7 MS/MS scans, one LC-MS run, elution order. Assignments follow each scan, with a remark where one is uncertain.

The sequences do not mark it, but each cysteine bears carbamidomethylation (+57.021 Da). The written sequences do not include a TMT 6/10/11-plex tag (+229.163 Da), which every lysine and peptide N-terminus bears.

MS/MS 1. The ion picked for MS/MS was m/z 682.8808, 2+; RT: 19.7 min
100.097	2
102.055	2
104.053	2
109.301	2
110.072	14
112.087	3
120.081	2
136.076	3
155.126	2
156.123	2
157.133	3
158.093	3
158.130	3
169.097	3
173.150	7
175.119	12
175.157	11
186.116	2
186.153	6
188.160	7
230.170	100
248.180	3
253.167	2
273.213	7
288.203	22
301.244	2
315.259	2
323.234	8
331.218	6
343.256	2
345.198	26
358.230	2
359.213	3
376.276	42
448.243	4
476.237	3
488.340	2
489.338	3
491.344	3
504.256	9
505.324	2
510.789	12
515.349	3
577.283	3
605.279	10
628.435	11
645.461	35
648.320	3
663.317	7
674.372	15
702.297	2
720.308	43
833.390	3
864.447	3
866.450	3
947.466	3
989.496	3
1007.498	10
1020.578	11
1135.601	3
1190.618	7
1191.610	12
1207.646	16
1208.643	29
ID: DMEDLRK
Probability: 0.99
Calculated monoisotopic mass: 1363.7535 Da; Error: -4.7 ppm; Explained intensity: 56%; Bond coverage: 6 of 6
Ion assignments:
- 102.055: imm. E
- 104.053: imm. M
- 112.087: imm. R-NH3
- 230.170: intact tag
- 345.198: b_1
- 376.276: y_1
- 448.243: a_2
- 476.237: b_2
- 510.789: y_6^2+
- 515.349: y_2-NH3
- 577.283: a_3
- 605.279: b_3
- 628.435: y_3-NH3
- 645.461: y_3
- 674.372: precursor-NH3^2+
- 702.297: b_4-H2O
- 720.308: b_4
- 833.390: b_5
- 989.496: b_6
- 1020.578: y_6

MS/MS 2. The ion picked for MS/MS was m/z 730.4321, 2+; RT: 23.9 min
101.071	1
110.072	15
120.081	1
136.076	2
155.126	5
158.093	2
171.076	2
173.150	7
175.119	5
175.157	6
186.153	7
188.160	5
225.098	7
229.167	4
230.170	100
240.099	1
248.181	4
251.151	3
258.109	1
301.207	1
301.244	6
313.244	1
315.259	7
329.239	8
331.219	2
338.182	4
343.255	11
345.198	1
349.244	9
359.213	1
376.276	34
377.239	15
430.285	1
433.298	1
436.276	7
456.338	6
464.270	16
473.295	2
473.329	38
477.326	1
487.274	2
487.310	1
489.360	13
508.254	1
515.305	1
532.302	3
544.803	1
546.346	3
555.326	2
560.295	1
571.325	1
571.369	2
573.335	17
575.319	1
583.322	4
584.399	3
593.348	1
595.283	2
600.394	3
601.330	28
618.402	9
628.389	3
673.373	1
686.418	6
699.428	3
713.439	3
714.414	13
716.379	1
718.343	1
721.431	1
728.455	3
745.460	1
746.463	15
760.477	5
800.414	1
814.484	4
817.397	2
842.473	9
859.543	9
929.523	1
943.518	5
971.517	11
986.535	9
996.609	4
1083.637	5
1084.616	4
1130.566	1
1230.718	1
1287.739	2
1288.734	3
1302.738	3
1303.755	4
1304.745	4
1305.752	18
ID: FSHIQEIK
Probability: 0.99
Calculated monoisotopic mass: 1458.8600 Da; Error: -7.1 ppm; Explained intensity: 61%; Bond coverage: 7 of 7
Ion assignments:
- 101.071: imm. Q
- 110.072: imm. H
- 120.081: imm. F
- 225.098: internal-SH
- 230.170: intact tag
- 240.099: internal-QE-H2O
- 251.151: internal-HI
- 258.109: internal-QE
- 338.182: internal-SHI
- 349.244: a_1
- 376.276: y_1
- 377.239: b_1
- 436.276: a_2
- 464.270: b_2
- 489.360: y_2
- 508.254: internal-HIQE
- 573.335: a_3
- 583.322: b_3-H2O
- 600.394: y_3-H2O
- 601.330: b_3
- 618.402: y_3
- 686.418: a_4
- 714.414: b_4
- 721.431: precursor-H2O^2+
- 728.455: y_4-H2O
- 746.463: y_4
- 814.484: a_5
- 842.473: b_5
- 859.543: y_5
- 943.518: a_6
- 971.517: b_6
- 996.609: y_6
- 1083.637: y_7

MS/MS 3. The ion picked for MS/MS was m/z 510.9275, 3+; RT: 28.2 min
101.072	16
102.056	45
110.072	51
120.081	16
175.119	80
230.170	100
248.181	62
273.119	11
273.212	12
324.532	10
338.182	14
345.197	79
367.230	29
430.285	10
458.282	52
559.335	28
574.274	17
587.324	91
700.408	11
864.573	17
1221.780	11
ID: DLELEQFHDR
Probability: 0.99
Calculated monoisotopic mass: 1529.7677 Da; Error: -4.6 ppm; Explained intensity: 80%; Bond coverage: 6 of 9
Ion assignments:
- 101.072: imm. Q
- 102.056: imm. E
- 110.072: imm. H
- 120.081: imm. F
- 175.119: y_1
- 230.170: intact tag
- 273.119: y_2-NH3
- 345.197: b_1
- 430.285: a_2
- 458.282: b_2
- 559.335: a_3
- 574.274: y_4
- 587.324: b_3
- 700.408: b_4

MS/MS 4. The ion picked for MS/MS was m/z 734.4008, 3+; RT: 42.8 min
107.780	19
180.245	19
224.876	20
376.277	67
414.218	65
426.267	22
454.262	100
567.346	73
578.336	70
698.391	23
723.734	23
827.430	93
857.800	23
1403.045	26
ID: SHLMEIQLNGGTISDK
Probability: 0.90
Calculated monoisotopic mass: 2200.1927 Da; Error: -5.5 ppm; Explained intensity: 80%; Bond coverage: 6 of 15
Ion assignments:
- 376.277: y_1
- 414.218: b_5^2+
- 426.267: a_2
- 454.262: b_2
- 567.346: b_3
- 578.336: y_3
- 698.391: b_4
- 827.430: b_5

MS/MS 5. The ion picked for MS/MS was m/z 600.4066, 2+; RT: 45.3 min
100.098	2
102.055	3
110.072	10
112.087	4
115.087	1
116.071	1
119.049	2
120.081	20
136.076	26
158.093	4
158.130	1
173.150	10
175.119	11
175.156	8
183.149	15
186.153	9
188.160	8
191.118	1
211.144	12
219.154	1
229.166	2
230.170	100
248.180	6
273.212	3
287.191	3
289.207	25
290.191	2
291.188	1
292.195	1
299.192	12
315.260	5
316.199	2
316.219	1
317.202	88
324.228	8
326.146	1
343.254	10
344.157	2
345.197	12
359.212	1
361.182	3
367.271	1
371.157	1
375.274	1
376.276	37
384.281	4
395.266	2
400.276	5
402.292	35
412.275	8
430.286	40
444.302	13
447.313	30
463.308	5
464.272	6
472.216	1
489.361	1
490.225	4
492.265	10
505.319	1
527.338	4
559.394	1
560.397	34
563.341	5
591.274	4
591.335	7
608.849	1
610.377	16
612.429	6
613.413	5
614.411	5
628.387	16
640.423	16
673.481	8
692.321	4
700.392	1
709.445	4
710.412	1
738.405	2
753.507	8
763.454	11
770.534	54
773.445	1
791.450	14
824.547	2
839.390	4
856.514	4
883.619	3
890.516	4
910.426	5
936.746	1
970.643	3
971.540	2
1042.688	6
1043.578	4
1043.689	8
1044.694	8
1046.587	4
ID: SIPILAK
Probability: 0.99
Calculated monoisotopic mass: 1198.8055 Da; Error: -5.7 ppm; Explained intensity: 58%; Bond coverage: 6 of 6
Ion assignments:
- 183.149: internal-IP-CO
- 211.144: internal-IP
- 230.170: intact tag
- 289.207: a_1
- 317.202: b_1
- 324.228: internal-IPI
- 376.276: y_1
- 395.266: internal-PILA
- 402.292: a_2
- 412.275: b_2-H2O
- 430.286: b_2
- 447.313: y_2
- 527.338: b_3
- 560.397: y_3
- 612.429: a_4
- 640.423: b_4
- 673.481: y_4
- 753.507: b_5
- 770.534: y_5
- 824.547: b_6
- 883.619: y_6
Further peaks fit a co-eluting peptide: ITPSYVAFTTEGER (3+), giving y_1 175.119, y_3 361.182, b_2 444.302, y_4 490.225, y_5 591.274, b_4 628.387, y_6 692.321, b_5 791.450, y_7 839.390, b_6 890.516, y_8 910.426

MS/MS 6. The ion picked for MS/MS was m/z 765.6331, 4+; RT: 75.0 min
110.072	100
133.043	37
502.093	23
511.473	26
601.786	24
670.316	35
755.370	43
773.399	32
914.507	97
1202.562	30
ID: GHAFMWNEHLGYVLTCPSNLGTGLR
Probability: 0.60
Ion assignments:
- 110.072: imm. H
- 133.043: imm. C(cam)
- 601.786: b_8^2+
- 670.316: b_9^2+
- 755.370: b_11^2+
- 773.399: b_5
- 914.507: y_9
- 1202.562: b_8

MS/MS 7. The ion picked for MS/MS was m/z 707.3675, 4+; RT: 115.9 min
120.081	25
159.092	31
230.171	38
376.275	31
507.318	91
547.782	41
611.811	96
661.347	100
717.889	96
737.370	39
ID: NDRDNHIQVIWENILDDMK
Probability: 0.90
Calculated monoisotopic mass: 2825.4536 Da; Error: -4.5 ppm; Explained intensity: 96%; Bond coverage: 7 of 18
Ion assignments:
- 159.092: imm. W
- 230.171: intact tag
- 376.275: y_1
- 507.318: y_2
- 547.782: b_7^2+
- 611.811: b_8^2+
- 661.347: b_9^2+
- 717.889: b_10^2+
- 737.370: y_4

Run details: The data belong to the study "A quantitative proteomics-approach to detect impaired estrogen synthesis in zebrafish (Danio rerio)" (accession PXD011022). The biological material was derived from Danio rerio. Experimental condition: material: testis; time: 21 days exposure. The proteins were cleaved with trypsin. Measured on Q Exactive.